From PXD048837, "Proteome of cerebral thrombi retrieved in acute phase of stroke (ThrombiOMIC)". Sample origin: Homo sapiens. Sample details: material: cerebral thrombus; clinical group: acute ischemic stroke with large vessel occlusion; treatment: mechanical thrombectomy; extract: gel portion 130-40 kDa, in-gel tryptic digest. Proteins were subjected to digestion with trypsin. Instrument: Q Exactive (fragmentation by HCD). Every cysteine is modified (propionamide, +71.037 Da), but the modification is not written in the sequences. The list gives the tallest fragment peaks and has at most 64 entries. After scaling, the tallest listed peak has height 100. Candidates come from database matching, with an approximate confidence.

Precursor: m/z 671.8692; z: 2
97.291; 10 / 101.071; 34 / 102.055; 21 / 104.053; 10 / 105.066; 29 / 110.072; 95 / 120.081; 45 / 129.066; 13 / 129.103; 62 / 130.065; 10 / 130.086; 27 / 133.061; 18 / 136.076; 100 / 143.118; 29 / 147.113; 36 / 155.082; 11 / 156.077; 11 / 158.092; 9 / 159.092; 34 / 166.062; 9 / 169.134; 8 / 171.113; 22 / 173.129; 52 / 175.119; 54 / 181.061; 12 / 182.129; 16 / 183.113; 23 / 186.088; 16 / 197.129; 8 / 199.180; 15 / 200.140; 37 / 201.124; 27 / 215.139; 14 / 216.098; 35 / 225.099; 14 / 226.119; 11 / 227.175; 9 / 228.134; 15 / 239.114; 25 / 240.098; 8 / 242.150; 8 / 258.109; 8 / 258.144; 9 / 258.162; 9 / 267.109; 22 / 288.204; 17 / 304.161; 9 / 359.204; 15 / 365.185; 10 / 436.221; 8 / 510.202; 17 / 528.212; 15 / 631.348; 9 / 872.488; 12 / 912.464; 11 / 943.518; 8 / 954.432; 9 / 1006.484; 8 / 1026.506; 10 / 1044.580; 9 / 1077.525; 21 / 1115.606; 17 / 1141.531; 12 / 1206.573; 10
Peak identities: y_1 at 147.11; y_5 at 631.35; y_7 at 872.49; y_8 at 943.52; y_9 at 1044.58; y_10 at 1115.61; b_2 at 228.13; y_1-H2O at 129.10; y_1-NH3 at 130.09; y_2-H2O at 258.14; a_1 at 101.07; a_2 at 200.14
Proposed peptide: QVATALQNLQT[Formyl]K, 75% / something else, 25%
Neutral mass: 1341.724 Da